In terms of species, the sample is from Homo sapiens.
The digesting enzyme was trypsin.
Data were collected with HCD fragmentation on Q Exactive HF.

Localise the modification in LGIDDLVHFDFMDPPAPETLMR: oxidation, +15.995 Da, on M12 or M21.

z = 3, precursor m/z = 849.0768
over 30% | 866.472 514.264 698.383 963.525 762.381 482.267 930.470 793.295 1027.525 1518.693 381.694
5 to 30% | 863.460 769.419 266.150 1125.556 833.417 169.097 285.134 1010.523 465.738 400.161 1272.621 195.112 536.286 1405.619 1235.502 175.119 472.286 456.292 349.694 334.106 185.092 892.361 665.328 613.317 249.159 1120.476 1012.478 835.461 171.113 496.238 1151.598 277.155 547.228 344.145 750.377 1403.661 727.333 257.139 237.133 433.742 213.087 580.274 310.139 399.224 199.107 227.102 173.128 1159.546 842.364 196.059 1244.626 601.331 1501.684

The site of modification is M21; the peptide is LGIDDLVHFDFMDPPAPETLM(ox)R. y9^2+ at 514.264, y6 at 762.381 and y8 at 930.470 can be matched with the modification on M21, but not with it on M12.

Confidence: 99%
Peak annotations: 175.12 (y1) | 536.29 (y4) | 665.33 (y5) | 762.38 (y6) | 381.69 (y6^2+) | 833.42 (y7) | 930.47 (y8) | 465.74 (y8^2+) | 1027.53 (y9) | 514.26 (y9^2+) | 171.11 (b2) | 399.22 (b4) | 863.46 (b8) | 1010.52 (b9) | 1125.56 (b10) | 1272.62 (b11) | 1403.66 (b12) | 1518.69 (b13) | 472.29 (y4-CH4SO) | 601.33 (y5-CH4SO) | 698.38 (y6-CH4SO) | 349.69 (y6-CH4SO^2+) | 769.42 (y7-CH4SO) | 866.47 (y8-CH4SO) | 433.74 (y8-CH4SO^2+) | 963.53 (y9-CH4SO) | 482.27 (y9-CH4SO^2+) | 496.24 (b5-H2O) | 835.46 (a8) | 1244.63 (a11) | 169.10 (PA internal) | 185.09 (DP-CO internal) | 195.11 (PP internal) | 199.11 (PE-CO internal) | 213.09 (DP internal) | 227.10 (PE internal) | 237.13 (VH internal) | 257.14 (HF-CO internal) | 266.15 (PPA internal) | 285.13 (HF internal) | 310.14 (DPP internal) | 344.15 (IDD internal) | 400.16 (HFD internal) | 547.23 (HFDF internal)